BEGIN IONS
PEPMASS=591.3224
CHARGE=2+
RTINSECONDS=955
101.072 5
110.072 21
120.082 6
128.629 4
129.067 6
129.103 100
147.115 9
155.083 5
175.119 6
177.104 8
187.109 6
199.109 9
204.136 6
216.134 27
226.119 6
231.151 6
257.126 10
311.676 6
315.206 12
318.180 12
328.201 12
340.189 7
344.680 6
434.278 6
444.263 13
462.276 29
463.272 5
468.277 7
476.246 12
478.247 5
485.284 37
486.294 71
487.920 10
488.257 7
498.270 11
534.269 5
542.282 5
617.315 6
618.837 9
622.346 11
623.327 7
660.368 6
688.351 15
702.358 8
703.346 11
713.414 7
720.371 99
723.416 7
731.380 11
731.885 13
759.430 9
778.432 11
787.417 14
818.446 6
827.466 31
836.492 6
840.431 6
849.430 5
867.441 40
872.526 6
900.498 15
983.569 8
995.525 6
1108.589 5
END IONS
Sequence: VSKFPFSANGK [confident]
Modified residues: none; Calculated monoisotopic mass: 1180.6241 Da; Share of listed intensity explained: 44%; Backbone bonds with an ion: 8 of 10; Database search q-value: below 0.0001; Neutral mass: 1180.630 Da; Order not fixed by the main ion series: V1-S2, S7-A8
What each peak is:
129.10 y1-18
720.37 y7
867.44 y8
462.28 b4
444.26 b4-18
315.21 b3
318.18 y3
476.25 y5
703.35 y7-17
498.27 y9^2
147.12 y1
702.36 y7-18
623.33 y6
995.53 y9
434.28 a4
204.14 y2
187.11 b2
120.08 F immonium
849.43 y8-18

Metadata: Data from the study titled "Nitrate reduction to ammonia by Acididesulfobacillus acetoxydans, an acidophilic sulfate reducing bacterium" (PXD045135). The sample was obtained from Acididesulfobacillus acetoxydans. The sample: strain: DSM 29876; material: cells; medium: anoxic basal medium with glycerol and yeast extract; time: mid-exponential phase; treatment: sulfate as electron acceptor (20 mM sulfate). Proteolytic enzyme: trypsin. Instrument: Orbitrap Exploris 480; fragmentation: HCD.